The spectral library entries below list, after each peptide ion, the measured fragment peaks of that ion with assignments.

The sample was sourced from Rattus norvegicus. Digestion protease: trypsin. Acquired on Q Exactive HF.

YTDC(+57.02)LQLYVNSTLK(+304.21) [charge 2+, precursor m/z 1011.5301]
(451.320 100) (y1)
(866.527 83) (y5)
(1128.660 70) (y7)
(965.596 65) (y6)
(752.484 39) (y4)
(952.522 37)
(1241.743 35) (y8)
(853.453 34)
(564.404 34) (y2)
(665.452 29) (y3)
(110.071 28)
(230.170 23)
(136.076 22) (imm. Y)
(1658.833 22)
(1089.581 22)
(611.351 22)
(305.215 21) (whole tag)
(1415.703 20)
(1211.665 19)
(1480.705 19)
(647.369 18)
(635.442 17)
(825.485 17)
(1388.736 17)
(1287.646 17)
(1722.831 16)
(1867.071 16)
(750.469 16)
(1369.805 16) (y9)
(402.181 15) (int C(+57.02)LQ)
(1862.059 15)
(276.065 14) (int DC(+57.02))
(539.315 13)
(781.319 13) (b6)
(522.357 13)
(846.464 13)
(418.299 13)
(323.225 13)
(540.177 12) (b4)
(1174.640 12)
Confidence: secure, 99%